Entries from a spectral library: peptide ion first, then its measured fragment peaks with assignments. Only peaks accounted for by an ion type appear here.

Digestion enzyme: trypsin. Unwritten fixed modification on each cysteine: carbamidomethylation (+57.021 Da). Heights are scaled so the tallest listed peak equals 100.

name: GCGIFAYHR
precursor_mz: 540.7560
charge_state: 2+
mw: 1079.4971
peakList:
  86.096: 100.0  # imm. L/I
  110.071: 19.7  # imm. H
  120.081: 26.4  # imm. F
  136.075: 7.5  # imm. Y
  158.093: 5.2  # y1-NH3
  175.119: 28.5  # y1
  218.059: 23.1  # b2
  275.081: 26.9  # b3
  312.178: 18.5  # y2
  475.237: 8.5  # y3
  546.278: 26.9  # y4
  693.345: 67.0  # y5
  806.430: 5.5  # y6
  863.450: 35.3  # y7
Conf.: 99%

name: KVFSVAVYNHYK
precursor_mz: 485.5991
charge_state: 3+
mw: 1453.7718
peakList:
  110.071: 79.7  # imm. H
  120.081: 72.2  # imm. F
  129.102: 100.0  # y1-H2O
  130.087: 20.3  # y1-NH3
  136.076: 93.2  # imm. Y
  143.118: 17.1  # int. VA-CO
  147.113: 36.2  # y1
  171.113: 5.9  # int. VA
  252.110: 12.8  # int. NH
  301.130: 9.5  # int. HY
  310.176: 11.9  # y2
  316.167: 10.0  # int. VFS-H2O
  334.177: 5.5  # int. VFS
  405.215: 5.6  # int. FSVA
  415.172: 26.2  # int. YNH
  444.262: 4.8  # b4-H2O
  447.237: 18.7  # y3
  462.272: 4.4  # b4
  533.344: 5.0  # a5
  543.329: 4.0  # b5-H2O
  544.250: 5.7  # y4-NH3
  561.273: 11.4  # y4
  561.342: 11.6  # b5
  632.376: 16.2  # b6
  707.312: 5.7  # y5-NH3
  724.342: 38.2  # y5
  823.413: 18.0  # y6
  894.446: 10.5  # y7
Conf.: 99%

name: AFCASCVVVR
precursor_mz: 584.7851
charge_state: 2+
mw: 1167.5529
peakList:
  120.081: 100.0  # imm. F
  133.043: 85.3  # imm. C(cam)
  175.119: 19.0  # y1
  191.118: 56.4  # a2
  219.113: 7.8  # b2
  274.188: 4.9  # y2
  373.255: 7.0  # y3
  379.142: 6.3  # b3
  472.323: 5.5  # y4
  632.357: 19.0  # y5
  719.384: 44.2  # y6
  790.427: 44.6  # y7
  950.454: 34.4  # y8
Conf.: 99%